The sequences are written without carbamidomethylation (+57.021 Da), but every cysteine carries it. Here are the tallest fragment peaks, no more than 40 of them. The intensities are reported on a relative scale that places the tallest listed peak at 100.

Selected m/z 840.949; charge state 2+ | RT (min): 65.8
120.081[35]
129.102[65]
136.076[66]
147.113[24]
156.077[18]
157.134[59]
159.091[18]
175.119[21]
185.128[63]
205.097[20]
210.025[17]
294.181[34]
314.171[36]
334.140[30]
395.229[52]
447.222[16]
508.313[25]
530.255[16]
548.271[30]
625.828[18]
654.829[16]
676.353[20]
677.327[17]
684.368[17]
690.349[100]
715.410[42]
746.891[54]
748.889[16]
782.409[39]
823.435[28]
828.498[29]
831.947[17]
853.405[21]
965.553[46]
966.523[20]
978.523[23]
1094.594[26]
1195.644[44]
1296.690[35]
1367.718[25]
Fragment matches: 715.410 is y6 | 828.498 is y7 +I | 965.553 is y8 +H | 1094.594 is y9 +E | 1195.644 is y10 +T | 1296.690 is y11 +T | 1367.718 is y12 +A | 684.368 is y12^2 | 748.889 is y13^2 +E | 185.128 is b2 +AL | 314.171 is b3 +E | 853.405 is b8 | 625.828 is b11^2 +IRQ | 690.349 is b12^2 +E | 746.891 is b13^2 +L | 782.409 is b14^2 +A | 157.134 is a2 | 831.947 is p-H2O^2
First choice: ALEATTEHIRQELAV
Confidence in the match: 99%
Mods: none
Intensity explained: 53%
Measured neutral mass: 1679.883 Da
Order taken from the database: A1-L2, R10-Q11

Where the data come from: The sample was sourced from Homo sapiens. Fragmentation | HCD.